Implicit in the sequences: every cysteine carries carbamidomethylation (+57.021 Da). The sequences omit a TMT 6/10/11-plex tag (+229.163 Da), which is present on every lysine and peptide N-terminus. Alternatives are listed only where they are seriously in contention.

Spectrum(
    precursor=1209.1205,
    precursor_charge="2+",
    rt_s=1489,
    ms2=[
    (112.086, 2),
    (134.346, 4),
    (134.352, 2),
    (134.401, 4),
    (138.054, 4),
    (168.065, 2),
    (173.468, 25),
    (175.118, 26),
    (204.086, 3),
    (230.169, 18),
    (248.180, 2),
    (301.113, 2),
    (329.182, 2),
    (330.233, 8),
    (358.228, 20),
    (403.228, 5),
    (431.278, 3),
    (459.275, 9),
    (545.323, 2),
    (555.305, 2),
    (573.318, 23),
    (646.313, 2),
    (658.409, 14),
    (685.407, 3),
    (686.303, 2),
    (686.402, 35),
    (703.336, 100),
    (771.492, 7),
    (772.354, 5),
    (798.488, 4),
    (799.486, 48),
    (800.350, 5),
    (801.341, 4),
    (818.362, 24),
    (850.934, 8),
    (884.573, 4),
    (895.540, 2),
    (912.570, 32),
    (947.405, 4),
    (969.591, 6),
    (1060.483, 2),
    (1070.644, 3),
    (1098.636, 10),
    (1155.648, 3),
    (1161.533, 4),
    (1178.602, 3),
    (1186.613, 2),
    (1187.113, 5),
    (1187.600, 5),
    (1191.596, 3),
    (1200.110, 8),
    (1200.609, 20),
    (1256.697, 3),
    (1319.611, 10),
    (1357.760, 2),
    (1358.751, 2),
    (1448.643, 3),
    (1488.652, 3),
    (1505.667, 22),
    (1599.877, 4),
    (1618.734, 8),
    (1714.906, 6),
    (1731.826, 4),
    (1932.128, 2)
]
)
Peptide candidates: {"QTNLLIGEGTTIEN[+0.9840]GNELDR": "99%"}
Modified residues: deamidation on N14
Formula: C98[13C]4H170N27[15N]O39
Explained intensity: 85%
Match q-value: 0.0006
Organism: Chaetomium thermophilum
Observed mass: 2416.226 Da
Ions assigned:
175.12 y1 +R
403.23 y3 +LD
646.31 y5 +NE
703.34 y6 +G
818.36 y7 +N[+0.9840]
947.41 y8 +E
1060.48 y9 +I
1161.53 y10 +T
1319.61 y12 +GT
1448.64 y13 +E
1505.67 y14 +G
1731.83 y16 +LI
358.23 b1 +Q
459.28 b2 +T
573.32 b3 +N
686.40 b4 +L
799.49 b5 +L
912.57 b6 +I
969.59 b7 +G
1098.64 b8 +E
1155.65 b9 +G
1256.70 b10 +T
1357.76 b11 +T
1599.88 b13 +IE
1714.91 b14 +N[+0.9840]
686.30 y6-17
800.35 y7-18
801.34 y7-17
1488.65 y14-17
555.31 b3-18
895.54 b6-17
330.23 a1
431.28 a2
545.32 a3
658.41 a4
771.49 a5
884.57 a6
1070.64 a8
1200.11 precursor-18^2+
1200.61 precursor-17^2+
301.11 internal GNE
329.18 internal TNL
112.09 Imm-R-17
230.17 tag ion

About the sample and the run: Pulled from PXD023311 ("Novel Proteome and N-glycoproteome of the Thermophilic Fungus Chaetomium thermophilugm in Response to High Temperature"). organism=Thermochaetoides thermophila. Recorded for this sample: strain: CGMCC 3.17990; material: mycelium; medium: CCM medium; time: 3 days growth; temperature: 30, 50 and 55 °C mixed in one TMT set; fraction: 1. Digestion enzyme: trypsin. Tandem mass spectra were obtained on Q Exactive Plus by means of HCD fragmentation.